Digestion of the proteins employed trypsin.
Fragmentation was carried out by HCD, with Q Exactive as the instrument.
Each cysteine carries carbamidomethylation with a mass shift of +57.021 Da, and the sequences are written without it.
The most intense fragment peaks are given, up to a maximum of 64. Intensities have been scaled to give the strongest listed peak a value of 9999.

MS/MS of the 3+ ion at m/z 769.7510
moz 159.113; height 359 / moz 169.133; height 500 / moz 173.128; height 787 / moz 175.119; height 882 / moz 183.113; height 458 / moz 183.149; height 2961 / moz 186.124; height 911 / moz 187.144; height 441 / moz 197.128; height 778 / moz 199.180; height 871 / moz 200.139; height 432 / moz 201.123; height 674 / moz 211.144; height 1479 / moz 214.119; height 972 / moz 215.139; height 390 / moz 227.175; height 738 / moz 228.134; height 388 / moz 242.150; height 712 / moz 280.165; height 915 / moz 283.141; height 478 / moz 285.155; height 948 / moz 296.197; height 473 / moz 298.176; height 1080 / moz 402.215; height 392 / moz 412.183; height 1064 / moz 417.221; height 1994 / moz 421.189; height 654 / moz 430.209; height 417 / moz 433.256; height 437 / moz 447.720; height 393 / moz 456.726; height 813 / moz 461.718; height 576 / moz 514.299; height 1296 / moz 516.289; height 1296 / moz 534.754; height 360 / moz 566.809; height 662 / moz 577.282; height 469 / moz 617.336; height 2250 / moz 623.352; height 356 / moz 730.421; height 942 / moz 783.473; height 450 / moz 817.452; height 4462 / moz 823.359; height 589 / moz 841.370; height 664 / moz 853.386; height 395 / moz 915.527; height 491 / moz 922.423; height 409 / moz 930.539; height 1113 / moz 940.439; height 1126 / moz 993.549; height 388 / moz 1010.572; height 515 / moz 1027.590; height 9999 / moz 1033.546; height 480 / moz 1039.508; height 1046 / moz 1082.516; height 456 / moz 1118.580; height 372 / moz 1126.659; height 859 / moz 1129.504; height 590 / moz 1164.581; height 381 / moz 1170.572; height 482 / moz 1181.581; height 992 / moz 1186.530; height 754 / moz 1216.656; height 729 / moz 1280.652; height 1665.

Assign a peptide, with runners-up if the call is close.
AGIPVVHM[+15.9949]CTVVPISLTVGANR (very strong)

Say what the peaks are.
169.13 -> internal PV-CO, 173.13 -> internal TV-CO, 175.12 -> y1, 183.11 -> internal TV-H2O, 183.15 -> internal IP-CO, 187.14 -> internal LT-CO, 197.13 -> internal PV, 201.12 -> internal TV, 211.14 -> internal IP, 215.14 -> internal LT, 228.13 -> internal VGA, 242.15 -> b3, 280.17 -> internal PIS-H2O, 296.20 -> internal PVV, 298.18 -> internal PIS, 402.22 -> b8-H2O++, 417.22 -> y4, 433.26 -> internal PVVH, 514.30 -> y10++, 516.29 -> y5, 617.34 -> y6, 730.42 -> y7, 817.45 -> y8, 930.54 -> y9, 1010.57 -> y10-NH3, 1027.59 -> y10, 1033.55 -> y19++, 1082.52 -> b10, 1126.66 -> y11, 1181.58 -> b11, 1216.66 -> b12-CH4SO, 1280.65 -> b12

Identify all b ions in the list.
b3, b10, b11 and b12.